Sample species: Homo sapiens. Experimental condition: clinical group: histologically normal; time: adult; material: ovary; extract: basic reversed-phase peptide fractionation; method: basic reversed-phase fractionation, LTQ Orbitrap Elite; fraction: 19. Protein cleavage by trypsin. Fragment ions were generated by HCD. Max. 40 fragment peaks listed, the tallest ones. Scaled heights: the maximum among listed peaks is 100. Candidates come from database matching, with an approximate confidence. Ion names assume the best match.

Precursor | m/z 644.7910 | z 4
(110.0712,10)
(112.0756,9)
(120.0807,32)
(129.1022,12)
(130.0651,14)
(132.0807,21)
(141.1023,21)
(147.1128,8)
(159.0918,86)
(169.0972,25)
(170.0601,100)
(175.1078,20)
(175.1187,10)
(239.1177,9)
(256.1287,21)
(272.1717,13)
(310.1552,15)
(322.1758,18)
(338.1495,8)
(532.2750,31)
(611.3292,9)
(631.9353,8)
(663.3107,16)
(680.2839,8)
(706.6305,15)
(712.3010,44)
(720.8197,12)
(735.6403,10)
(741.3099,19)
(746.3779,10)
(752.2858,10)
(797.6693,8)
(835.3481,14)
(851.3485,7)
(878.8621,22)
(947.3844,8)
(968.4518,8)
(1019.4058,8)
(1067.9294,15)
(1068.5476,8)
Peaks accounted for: y1 +R 175.1187, y2 +P 272.1717, y8^2 532.2750, int. PAS 256.1287, H immonium 110.0712, F immonium 120.0807, W immonium 159.0918
Proposed peptides: {"WPASPGSHSNDDFDNWSTFRPR": "low"}